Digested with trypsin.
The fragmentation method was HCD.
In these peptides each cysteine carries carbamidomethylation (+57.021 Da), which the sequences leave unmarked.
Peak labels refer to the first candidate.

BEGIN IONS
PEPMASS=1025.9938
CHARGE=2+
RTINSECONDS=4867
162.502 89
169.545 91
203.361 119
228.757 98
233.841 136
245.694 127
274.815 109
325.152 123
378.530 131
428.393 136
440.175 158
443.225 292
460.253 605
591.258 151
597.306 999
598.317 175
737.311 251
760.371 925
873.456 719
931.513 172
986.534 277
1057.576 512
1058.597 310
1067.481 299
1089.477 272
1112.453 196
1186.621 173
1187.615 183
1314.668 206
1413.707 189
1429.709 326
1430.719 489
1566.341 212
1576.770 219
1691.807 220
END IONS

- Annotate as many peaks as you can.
  y4+ (460.253), y5+ +H (597.306), y6+ +Y (760.371), y7+ +L (873.456), y8+ +L (986.534), y9+ +A (1057.576), y10+ +E (1186.621), y11+ +Q (1314.668), y12+ +D (1429.709), y13+ +F (1576.770), b7+ (737.311), y4-NH3+ (443.225), y10+ isotope (1187.615), y12+ isotope (1430.719)

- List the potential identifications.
  TGTTNFDQEALLYHQQGK
Match probability: 0.99

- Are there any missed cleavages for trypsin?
  It has none.

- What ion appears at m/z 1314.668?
  That's y11+ at m/z 1314.668, in other words the last 11 residues (QEALLYHQQGK), charge 1+.

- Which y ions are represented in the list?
  y4, y5, y6, y7, y8, y9, y10, y11, y12 and y13.